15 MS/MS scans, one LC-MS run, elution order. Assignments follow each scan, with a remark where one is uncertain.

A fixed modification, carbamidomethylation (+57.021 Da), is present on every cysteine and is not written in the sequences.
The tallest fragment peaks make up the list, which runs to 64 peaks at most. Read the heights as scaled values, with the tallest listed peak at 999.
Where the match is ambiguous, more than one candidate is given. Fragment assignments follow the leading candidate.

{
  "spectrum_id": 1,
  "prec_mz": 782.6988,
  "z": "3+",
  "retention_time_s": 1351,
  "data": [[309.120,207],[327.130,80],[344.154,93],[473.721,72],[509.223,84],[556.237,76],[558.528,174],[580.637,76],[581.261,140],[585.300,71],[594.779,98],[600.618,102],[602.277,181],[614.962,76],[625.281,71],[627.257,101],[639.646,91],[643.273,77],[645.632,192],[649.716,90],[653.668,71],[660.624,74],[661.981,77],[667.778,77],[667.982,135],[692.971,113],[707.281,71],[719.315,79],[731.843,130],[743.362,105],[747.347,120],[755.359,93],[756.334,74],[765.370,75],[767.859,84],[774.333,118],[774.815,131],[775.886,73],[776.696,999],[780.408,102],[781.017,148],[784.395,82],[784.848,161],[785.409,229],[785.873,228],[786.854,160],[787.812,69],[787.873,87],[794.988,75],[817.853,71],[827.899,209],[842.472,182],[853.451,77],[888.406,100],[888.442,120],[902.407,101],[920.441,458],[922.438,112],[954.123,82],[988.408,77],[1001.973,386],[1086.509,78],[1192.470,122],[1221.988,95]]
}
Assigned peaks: 842.47 -> y7, 827.90 -> y14²⁺, 920.44 -> y16²⁺ +GQ, 1001.97 -> y17²⁺ +Y, 344.15 -> b3 +QSQ, 888.44 -> y16-CH4SO²⁺, 327.13 -> b3-NH3, 776.70 -> p-H2O³⁺
Sequence: QSQYGQM[Oxidation]QSQHGQLQSEPIR [90%]
Chemical formula: C96H152N32O35S | Calculated mass: 2345.0819 Da | Precursor error: -3.1 ppm

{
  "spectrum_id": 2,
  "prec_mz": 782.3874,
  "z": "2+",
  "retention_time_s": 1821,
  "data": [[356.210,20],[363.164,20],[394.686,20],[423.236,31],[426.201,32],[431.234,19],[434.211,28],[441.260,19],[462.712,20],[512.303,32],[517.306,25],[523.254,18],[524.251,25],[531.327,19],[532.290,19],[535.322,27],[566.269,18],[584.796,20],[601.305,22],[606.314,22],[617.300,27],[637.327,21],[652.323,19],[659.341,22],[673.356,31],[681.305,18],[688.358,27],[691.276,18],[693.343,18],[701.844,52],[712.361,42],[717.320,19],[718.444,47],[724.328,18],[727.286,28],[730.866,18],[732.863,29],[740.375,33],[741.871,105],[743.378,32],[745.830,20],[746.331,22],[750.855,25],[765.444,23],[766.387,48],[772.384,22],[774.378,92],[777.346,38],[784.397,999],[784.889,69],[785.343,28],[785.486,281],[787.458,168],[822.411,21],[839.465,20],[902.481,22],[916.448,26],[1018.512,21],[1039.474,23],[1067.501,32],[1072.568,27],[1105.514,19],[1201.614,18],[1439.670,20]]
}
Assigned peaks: 431.23 -> y4, 659.34 -> y6 +EV, 774.38 -> y7 +D, 902.48 -> y8 +K, 1072.57 -> y10 +GL, 1201.61 -> y11 +E, 601.31 -> y11²⁺, 363.16 -> b3 +SQF, 772.38 -> b7-H2O
Sequence: SQFEGLKDEVAQGR [90%]
Chemical formula: C66H106N20O24 | Calculated mass: 1562.7689 Da | Precursor error: -5.5 ppm

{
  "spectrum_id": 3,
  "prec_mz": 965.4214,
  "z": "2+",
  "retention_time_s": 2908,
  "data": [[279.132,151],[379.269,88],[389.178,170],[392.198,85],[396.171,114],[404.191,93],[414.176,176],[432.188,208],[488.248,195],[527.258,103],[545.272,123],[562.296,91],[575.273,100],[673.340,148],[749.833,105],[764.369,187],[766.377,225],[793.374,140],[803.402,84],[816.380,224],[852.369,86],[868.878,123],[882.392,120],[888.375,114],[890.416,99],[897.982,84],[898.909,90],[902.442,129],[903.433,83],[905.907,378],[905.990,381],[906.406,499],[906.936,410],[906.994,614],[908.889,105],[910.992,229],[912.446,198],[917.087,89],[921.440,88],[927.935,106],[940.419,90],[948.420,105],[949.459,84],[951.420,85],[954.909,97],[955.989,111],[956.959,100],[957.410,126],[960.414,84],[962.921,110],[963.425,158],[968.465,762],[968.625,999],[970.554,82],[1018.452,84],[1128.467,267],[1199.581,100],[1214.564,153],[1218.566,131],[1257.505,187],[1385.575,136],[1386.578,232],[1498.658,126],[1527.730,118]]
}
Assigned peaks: 766.38 -> y6, 1128.47 -> y9 +DSC, 1257.51 -> y10 +E, 1385.58 -> y11 +Q, 1498.66 -> y12 +I, 749.83 -> y12²⁺, 432.19 -> b4, 545.27 -> b5 +I, 673.34 -> b6 +Q, 414.18 -> b4-H2O, 527.26 -> b5-H2O, 404.19 -> a4
Sequence: ASSWIQEDSCPDYMLK [90%]
Chemical formula: C83H124N20O29S2 | Calculated mass: 1928.8285 Da | Precursor error: -0.1 ppm

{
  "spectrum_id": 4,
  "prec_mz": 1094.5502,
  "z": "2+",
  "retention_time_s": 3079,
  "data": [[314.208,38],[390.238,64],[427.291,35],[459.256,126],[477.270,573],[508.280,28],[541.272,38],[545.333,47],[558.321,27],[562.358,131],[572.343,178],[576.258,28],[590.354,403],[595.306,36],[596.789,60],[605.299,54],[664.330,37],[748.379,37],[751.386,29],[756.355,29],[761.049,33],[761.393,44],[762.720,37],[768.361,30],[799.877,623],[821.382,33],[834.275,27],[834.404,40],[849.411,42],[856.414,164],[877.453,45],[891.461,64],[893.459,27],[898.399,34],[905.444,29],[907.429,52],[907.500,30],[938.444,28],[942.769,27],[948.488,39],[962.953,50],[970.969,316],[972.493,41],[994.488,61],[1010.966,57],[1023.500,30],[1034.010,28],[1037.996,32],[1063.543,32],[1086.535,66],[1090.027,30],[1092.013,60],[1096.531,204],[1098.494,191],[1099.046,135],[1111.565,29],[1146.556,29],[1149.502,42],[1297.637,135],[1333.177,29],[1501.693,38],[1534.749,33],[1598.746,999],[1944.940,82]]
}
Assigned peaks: 459.26 -> y4, 558.32 -> y5 +V, 1297.64 -> y12, 1501.69 -> y14 +GM[Oxidation], 1598.75 -> y15 +P, 799.88 -> y15²⁺, 856.41 -> y16²⁺ +I, 994.49 -> y18²⁺ +LY, 314.21 -> b3 +SIL, 477.27 -> b4 +Y, 590.35 -> b5 +I, 891.46 -> b8 +PGM[Oxidation], 948.49 -> b9 +G, 1944.94 -> b18, 1534.75 -> y15-CH4SO, 572.34 -> b5-H2O, 562.36 -> a5, 390.24 -> internal-ILY
Sequence: SILYIPGM[Oxidation]GPLNNEDVTNPK [99%]
Chemical formula: C96H154N24O32S | Calculated mass: 2187.0882 Da | Precursor error: -1.1 ppm

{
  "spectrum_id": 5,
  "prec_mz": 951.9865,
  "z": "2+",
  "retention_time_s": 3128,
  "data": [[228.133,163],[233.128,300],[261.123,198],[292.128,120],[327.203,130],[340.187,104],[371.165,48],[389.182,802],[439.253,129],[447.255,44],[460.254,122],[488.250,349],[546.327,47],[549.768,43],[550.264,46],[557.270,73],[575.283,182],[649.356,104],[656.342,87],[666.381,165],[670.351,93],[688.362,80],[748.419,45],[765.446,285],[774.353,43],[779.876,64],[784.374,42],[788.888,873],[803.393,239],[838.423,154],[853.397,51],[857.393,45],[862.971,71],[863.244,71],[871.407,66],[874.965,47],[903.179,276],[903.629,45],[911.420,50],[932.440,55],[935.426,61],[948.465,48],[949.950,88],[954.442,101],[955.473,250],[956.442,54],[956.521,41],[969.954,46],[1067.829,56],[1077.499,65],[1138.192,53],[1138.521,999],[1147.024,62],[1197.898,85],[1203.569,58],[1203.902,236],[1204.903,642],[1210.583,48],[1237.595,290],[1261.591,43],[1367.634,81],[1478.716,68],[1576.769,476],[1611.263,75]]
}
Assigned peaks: 853.40 -> y7, 1138.52 -> y10 +PTS, 1237.60 -> y11 +V, 1576.77 -> y14 +PLE, 788.89 -> y14²⁺, 838.42 -> y15²⁺ +V, 228.13 -> b2 +LN, 327.20 -> b3 +V, 666.38 -> b6 +PLE, 765.45 -> b7 +V, 779.88 -> y14-H2O²⁺, 649.36 -> b6-NH3, 748.42 -> b7-NH3, 340.19 -> internal-PLE, 439.25 -> internal-VPLE
Sequence: LNVPLEVPTSDEVEAYK [90%]
Chemical formula: C85H135N19O30 | Calculated mass: 1901.9622 Da | Precursor error: -2.0 ppm

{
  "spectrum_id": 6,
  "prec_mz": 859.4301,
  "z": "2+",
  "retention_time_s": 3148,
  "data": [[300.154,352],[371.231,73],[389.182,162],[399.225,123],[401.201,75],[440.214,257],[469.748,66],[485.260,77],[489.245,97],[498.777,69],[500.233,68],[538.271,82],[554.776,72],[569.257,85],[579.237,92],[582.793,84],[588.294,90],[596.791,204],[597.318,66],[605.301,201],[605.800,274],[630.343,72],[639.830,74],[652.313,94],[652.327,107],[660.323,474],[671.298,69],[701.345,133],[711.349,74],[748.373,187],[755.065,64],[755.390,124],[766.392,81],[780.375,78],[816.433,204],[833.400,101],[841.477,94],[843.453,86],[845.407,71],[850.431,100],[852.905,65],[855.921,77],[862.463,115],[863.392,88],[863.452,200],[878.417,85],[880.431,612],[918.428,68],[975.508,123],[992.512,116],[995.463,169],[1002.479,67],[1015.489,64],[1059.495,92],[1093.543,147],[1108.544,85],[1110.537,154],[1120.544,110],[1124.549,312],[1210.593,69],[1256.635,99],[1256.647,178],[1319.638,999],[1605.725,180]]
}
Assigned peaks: 880.43 -> y7, 995.46 -> y8 +D, 1108.54 -> y9 +L, 554.78 -> y9²⁺, 1319.64 -> y11 +PN, 660.32 -> y11²⁺, 300.15 -> b3 +GLE, 399.23 -> b4 +V, 816.43 -> y7-CH4SO, 701.35 -> y12-NH3²⁺, 371.23 -> a4, 850.43 -> p-H2O²⁺, 440.21 -> internal-EVPN
Sequence: GLEVPNLDPIYANM[Oxidation]R [90%]
Chemical formula: C75H120N20O24S | Calculated mass: 1716.8505 Da | Precursor error: -2.8 ppm

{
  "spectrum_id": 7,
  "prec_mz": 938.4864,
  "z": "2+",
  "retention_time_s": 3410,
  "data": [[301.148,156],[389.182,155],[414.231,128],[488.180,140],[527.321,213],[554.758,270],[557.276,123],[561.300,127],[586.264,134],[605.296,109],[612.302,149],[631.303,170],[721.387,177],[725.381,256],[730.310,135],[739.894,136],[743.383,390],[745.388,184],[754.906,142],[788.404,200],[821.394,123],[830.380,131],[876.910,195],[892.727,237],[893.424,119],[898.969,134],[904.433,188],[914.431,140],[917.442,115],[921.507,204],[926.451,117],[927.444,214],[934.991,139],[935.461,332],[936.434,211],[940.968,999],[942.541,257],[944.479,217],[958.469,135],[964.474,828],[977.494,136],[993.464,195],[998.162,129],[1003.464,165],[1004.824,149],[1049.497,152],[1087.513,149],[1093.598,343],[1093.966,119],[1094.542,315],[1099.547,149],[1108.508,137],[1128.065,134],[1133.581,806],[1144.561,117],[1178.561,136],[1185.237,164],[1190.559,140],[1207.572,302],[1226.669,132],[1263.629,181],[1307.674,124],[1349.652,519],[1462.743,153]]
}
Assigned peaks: 721.39 -> y7, 1133.58 -> y11, 1349.65 -> y13 +SE, 1462.74 -> y14 +L, 414.23 -> b4, 527.32 -> b5 +L, 743.38 -> b7 +SE, 725.38 -> b7-H2O, 921.51 -> b9-H2O, 301.15 -> internal-TQA
Sequence: LTQALSEPVESLFEAGGK [60%]

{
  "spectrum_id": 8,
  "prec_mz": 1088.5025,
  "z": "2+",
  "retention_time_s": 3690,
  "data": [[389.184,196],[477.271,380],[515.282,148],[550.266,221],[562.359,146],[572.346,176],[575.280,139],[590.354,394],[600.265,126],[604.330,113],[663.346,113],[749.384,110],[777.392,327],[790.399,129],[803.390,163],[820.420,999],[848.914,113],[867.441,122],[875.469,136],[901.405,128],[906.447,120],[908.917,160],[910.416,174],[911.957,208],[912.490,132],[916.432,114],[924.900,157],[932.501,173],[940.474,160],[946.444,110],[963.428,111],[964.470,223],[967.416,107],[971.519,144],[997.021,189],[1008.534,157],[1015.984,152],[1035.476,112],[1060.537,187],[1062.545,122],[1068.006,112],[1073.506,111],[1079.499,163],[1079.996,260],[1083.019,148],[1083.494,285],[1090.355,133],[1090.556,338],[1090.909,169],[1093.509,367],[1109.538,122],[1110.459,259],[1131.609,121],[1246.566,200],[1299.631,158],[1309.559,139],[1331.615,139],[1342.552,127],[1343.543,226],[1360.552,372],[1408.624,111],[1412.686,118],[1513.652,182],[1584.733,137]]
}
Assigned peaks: 1110.46 -> y9, 1309.56 -> y11 +AQ, 1513.65 -> y13 +GF, 550.27 -> b5, 663.35 -> b6 +L, 867.44 -> b8 +GF, 1079.50 -> p-H2O²⁺, 1080.00 -> p-NH3²⁺
Sequence: ALYMALGFAQANFNNDMER [60%]

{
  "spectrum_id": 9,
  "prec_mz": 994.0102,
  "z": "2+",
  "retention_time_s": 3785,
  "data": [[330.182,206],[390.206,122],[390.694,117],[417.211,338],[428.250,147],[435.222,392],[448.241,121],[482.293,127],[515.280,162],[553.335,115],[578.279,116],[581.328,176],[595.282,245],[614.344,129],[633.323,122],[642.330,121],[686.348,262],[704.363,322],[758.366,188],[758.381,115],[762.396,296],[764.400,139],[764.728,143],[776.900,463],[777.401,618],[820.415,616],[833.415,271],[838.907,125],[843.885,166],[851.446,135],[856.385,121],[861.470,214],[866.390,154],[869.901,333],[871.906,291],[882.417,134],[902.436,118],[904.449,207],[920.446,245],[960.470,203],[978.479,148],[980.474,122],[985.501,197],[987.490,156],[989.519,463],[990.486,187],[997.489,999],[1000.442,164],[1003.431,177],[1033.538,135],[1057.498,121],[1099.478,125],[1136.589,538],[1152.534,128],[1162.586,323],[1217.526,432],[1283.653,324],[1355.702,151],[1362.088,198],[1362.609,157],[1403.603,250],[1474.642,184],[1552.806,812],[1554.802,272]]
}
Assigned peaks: 448.24 -> y4, 762.40 -> y7 +NTV, 861.47 -> y8 +V, 989.52 -> y9 +Q, 1136.59 -> y10 +F, 1283.65 -> y11 +F, 642.33 -> y11²⁺, 1552.81 -> y14 +PTA, 776.90 -> y14²⁺, 820.42 -> y15²⁺ +S, 435.22 -> b4, 633.32 -> b6 +PT, 704.36 -> b7 +A, 851.45 -> b8 +F, 330.18 -> b3-H2O, 417.21 -> b4-H2O, 686.35 -> b7-H2O, 833.42 -> b8-H2O, 980.47 -> b9-H2O, 985.50 -> p-NH3²⁺, 777.40 -> y14²⁺ 13C
Sequence: FSISPTAFFQVNTVTAEK [99%]
Chemical formula: C92H139N21O28 | Calculated mass: 1986.0098 Da | Precursor error: -2.0 ppm

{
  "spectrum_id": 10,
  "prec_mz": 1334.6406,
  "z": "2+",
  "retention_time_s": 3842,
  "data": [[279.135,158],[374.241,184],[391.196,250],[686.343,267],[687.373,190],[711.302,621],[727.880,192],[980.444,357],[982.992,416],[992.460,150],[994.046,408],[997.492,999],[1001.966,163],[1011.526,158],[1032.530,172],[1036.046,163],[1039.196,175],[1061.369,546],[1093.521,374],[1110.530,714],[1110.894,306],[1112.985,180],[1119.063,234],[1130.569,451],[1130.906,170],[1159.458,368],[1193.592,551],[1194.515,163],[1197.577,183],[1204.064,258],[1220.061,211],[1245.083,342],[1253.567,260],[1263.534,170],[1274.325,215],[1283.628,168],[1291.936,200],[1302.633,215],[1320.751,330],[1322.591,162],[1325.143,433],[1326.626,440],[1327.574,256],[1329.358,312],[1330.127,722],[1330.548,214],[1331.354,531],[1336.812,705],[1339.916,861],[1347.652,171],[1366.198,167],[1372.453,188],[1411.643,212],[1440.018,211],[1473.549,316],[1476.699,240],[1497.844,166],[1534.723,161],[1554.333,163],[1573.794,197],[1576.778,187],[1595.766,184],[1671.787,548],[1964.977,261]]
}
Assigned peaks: 374.24 -> y4, 997.49 -> y10, 1302.63 -> y13 +GFT, 1476.70 -> y15 +SS, 980.44 -> b9, 1093.52 -> b10 +L, 1671.79 -> b16, 686.34 -> y14-H2O²⁺
Sequence: AIDLM[Oxidation]YDAALVSSGFTPDNPAELGGK [60%]

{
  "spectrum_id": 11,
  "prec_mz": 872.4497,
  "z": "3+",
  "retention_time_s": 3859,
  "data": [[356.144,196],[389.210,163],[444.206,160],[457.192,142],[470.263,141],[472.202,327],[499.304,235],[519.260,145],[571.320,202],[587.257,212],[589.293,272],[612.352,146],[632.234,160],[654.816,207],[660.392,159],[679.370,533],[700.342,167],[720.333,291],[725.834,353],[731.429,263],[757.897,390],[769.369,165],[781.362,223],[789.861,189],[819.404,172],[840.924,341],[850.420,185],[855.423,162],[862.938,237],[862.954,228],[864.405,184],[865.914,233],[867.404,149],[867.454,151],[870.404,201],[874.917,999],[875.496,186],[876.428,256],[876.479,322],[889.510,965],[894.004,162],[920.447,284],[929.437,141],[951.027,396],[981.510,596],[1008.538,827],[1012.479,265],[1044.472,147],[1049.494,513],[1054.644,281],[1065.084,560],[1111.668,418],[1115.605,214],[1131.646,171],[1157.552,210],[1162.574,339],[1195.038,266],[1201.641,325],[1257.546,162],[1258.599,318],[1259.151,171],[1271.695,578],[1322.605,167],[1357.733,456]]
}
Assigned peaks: 889.51 -> y8, 1131.65 -> y10 +EI, 1357.73 -> y12 +PE, 679.37 -> y12²⁺, 1044.47 -> b8, 1157.55 -> b9 +I, 1258.60 -> b10 +T
Sequence: KIEDFM[Oxidation]YTITPEEIPFQLGLSK [60%]

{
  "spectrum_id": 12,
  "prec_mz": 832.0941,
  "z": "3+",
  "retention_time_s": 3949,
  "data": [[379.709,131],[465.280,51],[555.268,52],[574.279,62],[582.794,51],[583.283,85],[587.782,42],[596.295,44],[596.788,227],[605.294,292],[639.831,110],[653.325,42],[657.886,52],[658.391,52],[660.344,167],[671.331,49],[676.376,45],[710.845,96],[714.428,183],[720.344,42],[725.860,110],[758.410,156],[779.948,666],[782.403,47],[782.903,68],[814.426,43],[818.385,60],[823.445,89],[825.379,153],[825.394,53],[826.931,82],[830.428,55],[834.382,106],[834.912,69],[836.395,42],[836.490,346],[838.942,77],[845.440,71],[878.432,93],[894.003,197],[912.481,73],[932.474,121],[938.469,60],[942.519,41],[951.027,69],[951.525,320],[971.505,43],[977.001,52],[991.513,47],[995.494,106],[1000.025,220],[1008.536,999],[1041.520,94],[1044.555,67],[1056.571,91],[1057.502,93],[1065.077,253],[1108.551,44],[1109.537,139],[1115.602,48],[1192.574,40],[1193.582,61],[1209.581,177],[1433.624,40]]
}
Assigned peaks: 583.28 -> y5, 938.47 -> y8 +NLQ, 660.34 -> y12²⁺, 725.86 -> y13²⁺ +M, 782.40 -> y14²⁺ +L, 838.94 -> y15²⁺ +I, 912.48 -> y16²⁺ +F, 977.00 -> y17²⁺ +E, 1041.52 -> y18²⁺ +E, 671.33 -> b6, 818.39 -> b7 +F, 1044.56 -> b9 +IL, 991.51 -> y9-H2O, 830.43 -> y15-NH3²⁺, 782.90 -> y14²⁺ 13C
Sequence: LGEIEEFILMPNVANLQHVGDR [90%]
Chemical formula: C110H176N30O34S | Calculated mass: 2493.2686 Da | Precursor error: -3.3 ppm

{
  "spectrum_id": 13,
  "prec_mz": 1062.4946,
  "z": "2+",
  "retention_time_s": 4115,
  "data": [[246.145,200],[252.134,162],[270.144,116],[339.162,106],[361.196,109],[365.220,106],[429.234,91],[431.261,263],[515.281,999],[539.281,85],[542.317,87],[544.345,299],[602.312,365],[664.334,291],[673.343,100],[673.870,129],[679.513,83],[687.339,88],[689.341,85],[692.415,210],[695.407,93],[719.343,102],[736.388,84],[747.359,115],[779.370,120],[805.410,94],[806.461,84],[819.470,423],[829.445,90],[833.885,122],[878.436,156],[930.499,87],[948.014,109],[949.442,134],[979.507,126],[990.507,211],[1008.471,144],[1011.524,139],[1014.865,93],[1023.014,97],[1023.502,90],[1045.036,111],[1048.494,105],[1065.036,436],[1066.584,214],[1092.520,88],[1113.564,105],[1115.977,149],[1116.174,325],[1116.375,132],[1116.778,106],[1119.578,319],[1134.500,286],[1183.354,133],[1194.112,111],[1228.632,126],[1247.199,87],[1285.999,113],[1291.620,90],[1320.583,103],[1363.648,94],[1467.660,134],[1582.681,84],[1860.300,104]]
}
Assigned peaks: 361.20 -> y2 +WR, 747.36 -> y6, 1134.50 -> y10, 1320.58 -> y11 +W, 1467.66 -> y12 +F, 1582.68 -> y13 +D, 429.23 -> b4, 542.32 -> b5 +L, 990.51 -> b8 +DFW
Sequence: VSEILDFWGENSGPMTWR [90%]
Chemical formula: C96H138N24O29S | Calculated mass: 2122.9782 Da | Precursor error: -1.7 ppm

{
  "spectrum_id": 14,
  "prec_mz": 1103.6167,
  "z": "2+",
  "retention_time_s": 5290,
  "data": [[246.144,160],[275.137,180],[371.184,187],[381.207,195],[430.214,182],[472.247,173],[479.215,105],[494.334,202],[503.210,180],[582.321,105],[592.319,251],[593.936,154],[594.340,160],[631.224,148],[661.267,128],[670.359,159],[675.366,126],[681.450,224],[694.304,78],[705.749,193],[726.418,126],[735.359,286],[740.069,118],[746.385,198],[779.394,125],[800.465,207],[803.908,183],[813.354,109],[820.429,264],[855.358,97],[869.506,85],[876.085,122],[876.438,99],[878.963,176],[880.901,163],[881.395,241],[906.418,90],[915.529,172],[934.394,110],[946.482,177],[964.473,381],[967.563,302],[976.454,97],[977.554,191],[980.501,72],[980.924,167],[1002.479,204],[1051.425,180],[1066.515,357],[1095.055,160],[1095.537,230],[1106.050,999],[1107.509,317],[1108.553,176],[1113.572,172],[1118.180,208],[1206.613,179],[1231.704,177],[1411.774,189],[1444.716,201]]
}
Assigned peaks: 381.21 -> y3 +FSK, 977.55 -> y9, 726.42 -> b7, 967.56 -> b10 +AAV
Sequence: LGMTPLLAAVYVGALQNIFSK [60%]

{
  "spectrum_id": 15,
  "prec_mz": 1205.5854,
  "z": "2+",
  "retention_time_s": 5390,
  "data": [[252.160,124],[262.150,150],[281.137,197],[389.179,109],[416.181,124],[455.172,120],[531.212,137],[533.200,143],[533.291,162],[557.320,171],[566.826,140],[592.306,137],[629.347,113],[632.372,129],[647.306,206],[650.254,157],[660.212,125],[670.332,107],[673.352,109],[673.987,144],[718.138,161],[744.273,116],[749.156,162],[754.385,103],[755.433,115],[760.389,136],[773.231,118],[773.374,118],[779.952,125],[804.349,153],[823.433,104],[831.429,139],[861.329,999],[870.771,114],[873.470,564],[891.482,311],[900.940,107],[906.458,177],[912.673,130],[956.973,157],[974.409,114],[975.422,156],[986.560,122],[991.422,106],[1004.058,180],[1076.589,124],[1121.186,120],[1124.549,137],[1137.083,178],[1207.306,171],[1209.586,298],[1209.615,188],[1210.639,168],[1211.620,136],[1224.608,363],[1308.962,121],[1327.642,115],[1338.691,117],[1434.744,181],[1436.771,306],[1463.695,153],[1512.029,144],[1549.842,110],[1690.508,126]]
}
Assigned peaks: 533.29 -> y5, 632.37 -> y6 +V, 1224.61 -> y12, 1436.77 -> y14 +VI, 1549.84 -> y15 +I, 533.20 -> b4, 861.33 -> b7 +EQA, 974.41 -> b8 +I
Sequence: [Acetyl]-M[Oxidation]DDLEQAIVISFETGAVDSALK [90%]
Chemical formula: C104H168N24O39S | Calculated mass: 2409.1621 Da | Precursor error: -2.4 ppm

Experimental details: Origin (species): Arabidopsis thaliana. Recorded for this sample: extract: IgG bead affinity purification, in-gel tryptic digest. The peptides result from digestion with trypsin. Mass spectrometer: maXis.